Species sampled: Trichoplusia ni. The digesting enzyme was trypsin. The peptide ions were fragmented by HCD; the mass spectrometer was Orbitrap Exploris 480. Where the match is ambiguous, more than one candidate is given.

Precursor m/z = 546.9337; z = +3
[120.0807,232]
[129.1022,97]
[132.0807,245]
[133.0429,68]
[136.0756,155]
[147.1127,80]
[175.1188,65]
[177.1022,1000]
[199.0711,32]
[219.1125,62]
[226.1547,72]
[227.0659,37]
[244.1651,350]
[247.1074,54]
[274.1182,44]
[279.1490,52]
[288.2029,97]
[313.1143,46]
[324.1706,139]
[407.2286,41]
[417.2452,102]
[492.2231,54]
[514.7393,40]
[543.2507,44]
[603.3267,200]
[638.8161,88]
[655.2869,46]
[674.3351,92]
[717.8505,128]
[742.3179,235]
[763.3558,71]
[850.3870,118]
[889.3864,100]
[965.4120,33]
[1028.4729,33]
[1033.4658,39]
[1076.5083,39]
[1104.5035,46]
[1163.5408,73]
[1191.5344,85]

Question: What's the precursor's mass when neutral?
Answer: (m/z − 1.00728) × 3 = 1637.779 Da.

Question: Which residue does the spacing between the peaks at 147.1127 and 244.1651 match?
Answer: Between the peaks lies a gap of 97.0524, matching proline (P), for which the residue mass is 97.0528.

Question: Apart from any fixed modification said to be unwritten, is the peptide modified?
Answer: Yes. The peptide carries the following: carbamidomethylation on the N-terminus.

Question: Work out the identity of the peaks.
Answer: immonium F (120.08); y1-H2O+ (129.10); immonium Y (136.08); y1+ (147.11); a1+ (177.10); y2-H2O+ (226.15); y2+ (244.17); b2-H2O+ (274.12); y3+ (407.23); b9++ (514.74); b10++ (543.25); y11++ (638.82); y12++ (674.34); y13++ (717.85); b9+ (1028.47)

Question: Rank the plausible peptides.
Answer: {"[+57.0215]-FSAPRHGSMGFYPK": "85%", "something unlisted": "15%"}

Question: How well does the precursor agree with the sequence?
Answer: Compared with the calculated m/z (546.9330), the error amounts to +1.2 ppm.